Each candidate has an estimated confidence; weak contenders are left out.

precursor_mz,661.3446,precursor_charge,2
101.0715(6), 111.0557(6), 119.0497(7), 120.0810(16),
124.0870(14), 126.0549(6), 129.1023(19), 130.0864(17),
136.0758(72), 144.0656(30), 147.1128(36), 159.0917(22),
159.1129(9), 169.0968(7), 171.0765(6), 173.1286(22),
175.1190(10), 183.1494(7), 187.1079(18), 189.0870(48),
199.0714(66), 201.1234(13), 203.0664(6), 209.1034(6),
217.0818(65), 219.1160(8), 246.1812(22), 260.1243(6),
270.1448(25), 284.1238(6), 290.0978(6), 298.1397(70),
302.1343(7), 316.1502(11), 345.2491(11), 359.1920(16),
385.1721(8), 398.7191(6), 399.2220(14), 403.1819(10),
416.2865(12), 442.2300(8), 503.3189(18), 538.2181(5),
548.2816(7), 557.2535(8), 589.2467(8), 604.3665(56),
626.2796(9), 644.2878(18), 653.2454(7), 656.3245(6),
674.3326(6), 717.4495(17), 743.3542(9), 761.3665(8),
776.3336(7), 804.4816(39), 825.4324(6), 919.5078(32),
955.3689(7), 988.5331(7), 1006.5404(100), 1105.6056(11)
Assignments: 129.1023 -> y1-H2O, 130.0864 -> y1-NH3, 147.1128 -> y1, 159.1129 -> internal VS-CO, 169.0968 -> internal VS-H2O, 173.1286 -> internal TV-CO, 187.1079 -> internal VS, 189.0870 -> a2, 199.0714 -> b2-H2O, 201.1234 -> internal TV, 203.0664 -> internal SD, 217.0818 -> b2, 246.1812 -> y2, 260.1243 -> internal TSA, 284.1238 -> internal VSD-H2O, 290.0978 -> internal SDS, 298.1397 -> b3-H2O, 302.1343 -> internal VSD, 316.1502 -> b3, 345.2491 -> y3, 359.1920 -> internal TSAV, 385.1721 -> b4-H2O, 403.1819 -> b4, 416.2865 -> y4, 503.3189 -> y5, 604.3665 -> y6, 717.4495 -> y7, 804.4816 -> y8, 919.5078 -> y9, 988.5331 -> y10-H2O, 1006.5404 -> y10, 1105.6056 -> y11
Hits:
1) DTVSDSLTSAVVK (confidence 99%)
Modified residues: none
Chemical formula: C55H96N14O23
Monoisotopic mass: 1320.6773 Da
Precursor error: -2.0 ppm
Share of listed intensity explained: 68%
Bonds covered: 11 of 12
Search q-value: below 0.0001
Species: Dicentrarchus labrax
Measured neutral mass: 1320.675 Da

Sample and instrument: This sample is of Dicentrarchus labrax origin. Digestion of the proteins employed trypsin. Source instrument: Q Exactive.